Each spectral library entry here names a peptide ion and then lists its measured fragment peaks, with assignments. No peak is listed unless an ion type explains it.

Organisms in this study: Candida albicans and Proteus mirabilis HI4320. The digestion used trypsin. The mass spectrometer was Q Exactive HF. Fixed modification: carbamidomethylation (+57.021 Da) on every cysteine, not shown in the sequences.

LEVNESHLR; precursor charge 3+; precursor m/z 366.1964
175.119 100 y(1)
215.139 66 a(2)
243.134 20 b(2)
271.176 13 y(2)-17
288.203 48 y(2)
425.260 42 y(3)
495.270 13 y(4)-17
512.294 97 y(4)
623.326 15 y(5)-18
641.336 49 y(5)
738.352 22 y(6)-17
755.379 92 y(6)
Conf.: 0.99

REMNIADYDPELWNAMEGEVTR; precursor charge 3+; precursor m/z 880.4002
136.076 24 Y immonium
159.092 61 W immonium
175.119 24 y(1)
199.108 21 internal PE-28
227.103 53 internal PE
251.103 10 internal DY-28
259.139 9 y(2)-17
273.135 14 internal WN-28
276.167 11 y(2)
279.097 10 internal DY
301.130 22 internal WN
340.187 18 internal PEL
342.130 10 internal DPE
375.236 19 y(3)
531.234 14 b(4)
561.300 52 y(5)
616.324 13 a(5)
644.321 17 b(5)
690.343 32 y(6)
715.358 17 b(6)
821.383 45 y(7)
830.384 62 b(7)
892.421 45 y(8)
989.439 10 y(9)-17
993.445 11 b(8)
1006.462 55 y(9)
1091.456 9 b(9)-17
1108.475 100 b(9)
1175.525 8 y(10)-17
1192.542 39 y(10)
1305.630 9 y(11)
1334.573 27 b(11)
1447.652 12 b(12)
Conf.: 0.99

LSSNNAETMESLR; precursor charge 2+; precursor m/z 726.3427
158.092 17 y(1)-17
173.128 37 a(2)
174.087 12 internal SN-28
175.118 64 y(1)
183.112 32 b(2)-18
184.072 21 internal SN-18
201.124 41 b(2)
202.082 18 internal SN
270.145 16 b(3)-18
375.234 42 y(3)
504.276 27 y(4)
635.315 38 y(5)
736.364 100 y(6)
847.389 24 y(7)-18
865.406 82 y(7)
936.445 67 y(8)
1050.479 34 y(9)
1251.567 14 y(11)
Conf.: 0.99

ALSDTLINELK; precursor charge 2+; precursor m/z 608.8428
129.102 16 y(1)-18
130.086 10 y(1)-17
147.113 17 y(1)
157.133 100 a(2)
185.128 35 b(2)
260.196 12 y(2)
286.104 10 internal SDT-18
304.114 15 internal SDT
316.152 11 internal LSD
357.177 17 internal INE
417.196 10 internal LSDT
503.283 20 y(4)
616.366 14 y(5)
1032.547 13 y(9)
Conf.: 0.99